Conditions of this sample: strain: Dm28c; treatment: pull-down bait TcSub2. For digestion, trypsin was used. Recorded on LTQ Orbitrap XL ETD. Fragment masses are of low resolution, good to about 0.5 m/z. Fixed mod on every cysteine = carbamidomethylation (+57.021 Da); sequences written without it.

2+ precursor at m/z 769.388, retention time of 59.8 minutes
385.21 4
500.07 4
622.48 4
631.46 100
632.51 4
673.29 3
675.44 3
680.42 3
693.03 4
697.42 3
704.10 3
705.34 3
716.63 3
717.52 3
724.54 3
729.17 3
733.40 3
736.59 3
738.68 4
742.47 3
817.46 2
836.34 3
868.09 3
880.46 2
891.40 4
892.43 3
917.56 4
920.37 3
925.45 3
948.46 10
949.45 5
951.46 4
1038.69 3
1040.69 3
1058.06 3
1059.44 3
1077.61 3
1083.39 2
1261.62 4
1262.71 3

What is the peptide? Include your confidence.
FEPSEGPYFVLPR
Assignment confidence: 0.95

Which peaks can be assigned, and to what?
y3: 385.21
y7: 891.40
y8: 948.46
y9: 1077.61
y11: 1261.62
y9-H2O: 1059.44
y5 or y11++: 631.46
y7 M+1: 892.43
y8 M+1: 949.45
y11 M+1: 1262.71